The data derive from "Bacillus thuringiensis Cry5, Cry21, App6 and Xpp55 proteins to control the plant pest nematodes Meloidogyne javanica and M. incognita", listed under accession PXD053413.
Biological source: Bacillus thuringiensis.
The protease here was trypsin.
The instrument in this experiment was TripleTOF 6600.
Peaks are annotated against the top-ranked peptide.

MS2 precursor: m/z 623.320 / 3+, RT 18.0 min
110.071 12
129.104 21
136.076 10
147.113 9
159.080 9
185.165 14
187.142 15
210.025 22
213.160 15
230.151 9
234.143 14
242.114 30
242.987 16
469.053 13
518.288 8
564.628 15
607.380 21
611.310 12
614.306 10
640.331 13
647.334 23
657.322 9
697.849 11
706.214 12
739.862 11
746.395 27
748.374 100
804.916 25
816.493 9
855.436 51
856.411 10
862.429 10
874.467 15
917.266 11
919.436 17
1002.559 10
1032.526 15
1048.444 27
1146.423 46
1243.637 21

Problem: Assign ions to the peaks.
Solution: {"y1+": 147.113, "y2+": 234.143, "y5+": 518.288, "y6+": 647.334, "y7+": 746.395, "y8+": 874.467, "y9+": 1002.559, "y11++": 640.331, "y12++": 697.849, "y13++": 748.374, "y14++": 804.916, "y15++": 855.436, "b11++": 611.310, "y1-H2O+": 129.104, "y13-NH3++": 739.862, "b3-H2O+": 242.114, "imm Y": 136.076}

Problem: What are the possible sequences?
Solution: GTTITDYNKQVENAVSK
How sure: 99%

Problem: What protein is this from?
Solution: Aminopeptidase (ywaD, A0A9W3SIF9), residues 160 to 176 (not unique: other genes encoding it, 5).

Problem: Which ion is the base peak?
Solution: You are looking at y13++ at m/z 748.374, which corresponds to the last 13 residues (TDYNKQVENAVSK), charge 2+.

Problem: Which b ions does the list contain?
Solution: b11.

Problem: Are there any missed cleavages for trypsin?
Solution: Yes, 1; the enzyme did not cut after K9.